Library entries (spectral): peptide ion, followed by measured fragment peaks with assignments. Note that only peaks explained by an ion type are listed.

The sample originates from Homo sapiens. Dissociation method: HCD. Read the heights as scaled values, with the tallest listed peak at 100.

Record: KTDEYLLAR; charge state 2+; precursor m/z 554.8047
112.088, 5 = imm. R-NH3
129.112, 8 = imm. R
136.076, 25 = imm. Y
158.093, 10 = y1-NH3
175.120, 40 = y1
213.123, 7 = b2-NH3
359.241, 7 = y3
472.326, 7 = y4
635.389, 48 = y5
764.430, 40 = y6
879.461, 65 = y7
962.493, 8 = y8-H2O
980.507, 100 = y8
Est. probability: 99%

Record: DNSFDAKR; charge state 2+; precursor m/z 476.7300
120.081, 20 = imm. F
175.119, 33 = y1
202.083, 15 = a2
207.113, 14 = internal-SF-CO
212.067, 15 = b2-H2O
213.051, 17 = b2-NH3
230.078, 52 = b2
235.108, 5 = internal-SF
263.103, 2 = internal-FD
289.115, 5 = a3
299.099, 17 = b3-H2O
300.080, 6 = b3-NH3
303.215, 7 = y2
317.110, 14 = b3
318.677, 8 = y5 2+
332.125, 4 = internal-SFD-H2O
350.135, 4 = internal-SFD
353.188, 13 = y6-H2O 2+
357.224, 3 = y3-NH3
362.194, 27 = y6 2+
374.252, 47 = y3
410.209, 6 = y7-H2O 2+
410.703, 15 = y7-NH3 2+
419.215, 22 = y7 2+
467.723, 15 = precursor-H2O 2+
468.216, 44 = precursor-NH3 2+
471.269, 9 = y4-H2O
472.255, 5 = y4-NH3
489.279, 82 = y4
618.335, 3 = y5-H2O
619.326, 3 = y5-NH3
636.348, 73 = y5
705.369, 8 = y6-H2O
723.379, 100 = y6
820.393, 3 = y7-NH3
Est. probability: 99%

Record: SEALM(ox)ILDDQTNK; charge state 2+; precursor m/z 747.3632
129.103, 26 = y1-H2O
130.087, 4 = y1-NH3
147.113, 6 = y1
157.134, 6 = internal-AL-CO
185.129, 4 = internal-AL
189.088, 30 = a2
217.083, 100 = b2
233.132, 12 = internal-LM(ox)-CO
244.095, 8 = internal-DQ
244.131, 4 = y2-NH3
261.127, 24 = internal-LM(ox)
261.157, 15 = y2
270.108, 7 = b3-H2O
288.120, 85 = b3
332.164, 17 = internal-ALM(ox)
362.205, 21 = y3
373.210, 5 = a4
374.211, 7 = internal-LM(ox)I
383.191, 5 = b4-H2O
401.202, 13 = b4
472.253, 6 = y4-H2O
473.238, 21 = y4-NH3
490.265, 15 = y4
530.229, 14 = b5-H2O
548.243, 13 = b5
597.327, 6 = b6-CH4SO
605.289, 38 = y5
715.362, 6 = precursor-CH4SO 2+
720.318, 57 = y6
815.386, 5 = y7-H2O
833.402, 67 = y7
946.488, 61 = y8
1093.515, 24 = y9
1142.613, 6 = y10-CH4SO
Est. probability: 99%